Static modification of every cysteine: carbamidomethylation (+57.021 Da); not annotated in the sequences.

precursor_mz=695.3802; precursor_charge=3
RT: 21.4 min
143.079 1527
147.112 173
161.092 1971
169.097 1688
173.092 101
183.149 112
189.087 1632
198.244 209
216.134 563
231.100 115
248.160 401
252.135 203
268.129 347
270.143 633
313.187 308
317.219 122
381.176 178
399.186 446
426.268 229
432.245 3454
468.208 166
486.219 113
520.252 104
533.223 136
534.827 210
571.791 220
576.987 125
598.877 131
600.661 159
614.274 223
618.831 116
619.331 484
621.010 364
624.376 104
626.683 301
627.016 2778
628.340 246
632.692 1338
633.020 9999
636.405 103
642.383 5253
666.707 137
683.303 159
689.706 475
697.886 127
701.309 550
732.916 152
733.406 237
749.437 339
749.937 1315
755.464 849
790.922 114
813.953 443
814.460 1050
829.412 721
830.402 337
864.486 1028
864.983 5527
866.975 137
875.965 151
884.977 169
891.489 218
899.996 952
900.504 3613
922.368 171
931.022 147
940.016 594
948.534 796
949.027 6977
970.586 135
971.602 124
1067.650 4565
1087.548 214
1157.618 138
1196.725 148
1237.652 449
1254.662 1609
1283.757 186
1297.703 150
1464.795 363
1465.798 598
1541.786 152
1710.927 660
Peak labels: y(1) 147.11, a(2) 161.09, b(2) 189.09, y(2) 248.16, internal TPA-H2O 252.14, b(3)-H2O 268.13, internal TPA 270.14, y(6)-NH3++ 313.19, internal PATE 399.19, internal PSKI 426.27, y(4) 432.25, internal PATES 486.22, internal PATESQ 614.27, y(6)-H2O 624.38, internal PSKIPL 636.41, y(6) 642.38, precursor-NH3+++ 689.71, y(14)++ 749.44, y(7) 755.46, y(15)++ 813.95, y(16)++ 864.49, b(17)-NH3++ 866.98, y(17)-NH3++ 891.49, y(17)++ 900.00, y(18)-NH3++ 940.02, y(18)++ 948.53, y(9) 970.59, y(10) 1067.65, y(16)-NH3 1710.93
ID: STPATESQSKPSKIPLPSTK - 0.99
Molecular formula: C90H154N24O32; Precursor error: +1.3 ppm; Explained intensity: 36%; Cleavages seen: 12 of 19; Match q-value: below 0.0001; Source protein: BTB domain-containing protein (SMACR_07310, A0A8S8ZHR1); Position in protein: 1263-1282; Observed mass: 2083.119 Da

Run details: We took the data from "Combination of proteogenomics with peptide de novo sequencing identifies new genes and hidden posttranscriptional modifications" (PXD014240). The specimen is from Sordaria macrospora. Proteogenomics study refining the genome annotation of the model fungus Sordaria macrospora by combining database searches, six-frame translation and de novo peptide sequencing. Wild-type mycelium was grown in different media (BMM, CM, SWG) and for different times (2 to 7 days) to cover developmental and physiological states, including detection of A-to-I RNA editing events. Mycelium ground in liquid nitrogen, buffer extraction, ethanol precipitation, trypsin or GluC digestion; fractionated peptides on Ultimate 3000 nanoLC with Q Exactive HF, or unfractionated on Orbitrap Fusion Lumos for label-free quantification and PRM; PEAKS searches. Recorded for this sample: strain: R19027 (wild type); genotype: wild type; genome: PRJNA391581; material: mycelium; time: 7 days; medium: BMM liquid medium; method: trypsin digestion, pH 8. Protein cleavage by trypsin.